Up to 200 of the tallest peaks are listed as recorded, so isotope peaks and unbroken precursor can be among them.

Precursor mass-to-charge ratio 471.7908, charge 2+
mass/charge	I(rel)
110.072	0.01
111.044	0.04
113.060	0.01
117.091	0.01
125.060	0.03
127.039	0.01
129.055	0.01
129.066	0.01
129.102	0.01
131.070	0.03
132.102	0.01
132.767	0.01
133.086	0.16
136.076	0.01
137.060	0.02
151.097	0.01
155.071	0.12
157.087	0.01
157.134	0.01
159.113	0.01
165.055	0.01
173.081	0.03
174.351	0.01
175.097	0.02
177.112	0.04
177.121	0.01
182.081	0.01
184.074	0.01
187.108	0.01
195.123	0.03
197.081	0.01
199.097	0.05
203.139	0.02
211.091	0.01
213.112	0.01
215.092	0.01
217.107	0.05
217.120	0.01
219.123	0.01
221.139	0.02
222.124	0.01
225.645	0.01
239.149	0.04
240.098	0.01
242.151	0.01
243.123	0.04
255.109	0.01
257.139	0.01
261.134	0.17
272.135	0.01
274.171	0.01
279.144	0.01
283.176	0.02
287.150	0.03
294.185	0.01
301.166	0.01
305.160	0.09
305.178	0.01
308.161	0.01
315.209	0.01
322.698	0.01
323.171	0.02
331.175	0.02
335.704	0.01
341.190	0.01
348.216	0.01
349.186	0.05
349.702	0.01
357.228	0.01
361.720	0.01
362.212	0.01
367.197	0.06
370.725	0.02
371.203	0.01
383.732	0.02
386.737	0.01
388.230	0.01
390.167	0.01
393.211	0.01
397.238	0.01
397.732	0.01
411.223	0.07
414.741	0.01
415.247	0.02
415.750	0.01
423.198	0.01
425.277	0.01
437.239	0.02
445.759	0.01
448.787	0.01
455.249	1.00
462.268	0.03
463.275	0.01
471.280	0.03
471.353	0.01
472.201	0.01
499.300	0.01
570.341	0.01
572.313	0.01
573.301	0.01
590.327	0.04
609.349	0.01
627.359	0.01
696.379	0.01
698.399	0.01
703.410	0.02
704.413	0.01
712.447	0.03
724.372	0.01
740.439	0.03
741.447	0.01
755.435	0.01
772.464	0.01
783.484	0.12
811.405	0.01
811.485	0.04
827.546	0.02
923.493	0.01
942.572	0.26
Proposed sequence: DRVKQLAL
Match probability: 65%
Close rivals: GATRIQIAL (25%)
Precursor neutral mass: 941.567 Da
Interpreted peaks (top candidate): y1 = 132.102 | y2 = 203.139 | b2-NH3 = 255.109 | b2 = 272.135 | b5-H2O^2+ = 305.178 | b6-H2O^2+ = 361.720 | b6-NH3^2+ = 362.212 | b6^2+ = 370.725 | b3 = 371.203 | b7-H2O^2+ = 397.238 | b7-NH3^2+ = 397.732 | b4 = 499.300 | b5-H2O = 609.349 | b5 = 627.359 | a6 = 712.447 | b6 = 740.439 | b6 13C = 741.447 | a7 = 783.484 | b7 = 811.485 | y7 = 827.546 | precursor = 942.572

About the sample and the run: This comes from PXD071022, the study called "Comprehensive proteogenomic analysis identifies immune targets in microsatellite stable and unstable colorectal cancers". Sample: Homo sapiens. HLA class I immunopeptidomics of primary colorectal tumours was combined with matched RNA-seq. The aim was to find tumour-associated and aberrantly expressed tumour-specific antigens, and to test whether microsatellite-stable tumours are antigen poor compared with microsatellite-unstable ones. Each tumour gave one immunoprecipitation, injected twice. Sample details: material: primary tumor tissue (colon); clinical group: colorectal adenocarcinoma; extract: HLA class I peptides (W6/32 immunoprecipitation). Note that the peptides were measured with no protease digestion. Analysis was carried out on Orbitrap Ascend.